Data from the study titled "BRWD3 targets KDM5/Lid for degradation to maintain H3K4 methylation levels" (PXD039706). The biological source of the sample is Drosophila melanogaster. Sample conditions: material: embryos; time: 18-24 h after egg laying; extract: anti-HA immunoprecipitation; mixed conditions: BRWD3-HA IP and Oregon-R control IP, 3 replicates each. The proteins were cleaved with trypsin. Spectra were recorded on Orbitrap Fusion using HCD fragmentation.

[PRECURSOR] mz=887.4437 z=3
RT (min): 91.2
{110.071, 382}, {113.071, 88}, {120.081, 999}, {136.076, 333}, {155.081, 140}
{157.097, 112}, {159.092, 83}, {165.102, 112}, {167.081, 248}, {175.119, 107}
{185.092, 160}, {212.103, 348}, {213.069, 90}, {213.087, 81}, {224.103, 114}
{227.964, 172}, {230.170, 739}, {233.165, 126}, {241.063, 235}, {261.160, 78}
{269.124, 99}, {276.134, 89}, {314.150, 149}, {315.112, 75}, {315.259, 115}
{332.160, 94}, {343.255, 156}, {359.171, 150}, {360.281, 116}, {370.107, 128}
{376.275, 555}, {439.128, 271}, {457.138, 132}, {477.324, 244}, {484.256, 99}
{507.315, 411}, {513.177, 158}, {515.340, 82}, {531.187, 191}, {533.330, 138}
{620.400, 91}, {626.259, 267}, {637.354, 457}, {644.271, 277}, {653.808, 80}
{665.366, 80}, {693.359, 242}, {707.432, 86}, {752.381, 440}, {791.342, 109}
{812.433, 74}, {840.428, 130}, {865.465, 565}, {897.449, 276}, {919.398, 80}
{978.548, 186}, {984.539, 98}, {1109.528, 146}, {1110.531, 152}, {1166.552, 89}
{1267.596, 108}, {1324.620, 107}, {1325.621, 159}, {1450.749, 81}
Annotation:
120.081 imm F
155.081 internal GP
159.092 imm W
185.092 internal PD-28
212.103 internal PN
213.087 internal PD
230.170 tag ion
233.165 internal FI-28
261.160 internal FI
269.124 internal GPN
315.259 a1
343.255 b1
359.171 internal PNF
376.275 y1
477.324 y2
533.330 b2
637.354 y3
665.366 a3
693.359 b3
752.381 y4
812.433 a4
840.428 b4
865.465 y5
897.449 b5
978.548 y6
1109.528 b7
1110.531 b7 iso1
1166.552 b8
1267.596 b9
1324.620 b10
1325.621 b10 iso1
Match: [+229.1629]-IW[+3.9949]C[+57.0215]FGPDGTGPNFILDC[+57.0215]TK[+229.1629]
Confidence: fairly high
Close rivals: none
Formula: C114[13C]8H184N26[15N]2O34S2
Explained intensity: 59%
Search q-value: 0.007
Source protein: Eukaryotic translation elongation factor 2 (eEF2, P13060)
Protein positions: 635-653
Protein's organism: Drosophila melanogaster
Order not shown by the fragments: P6-D7, P11-F13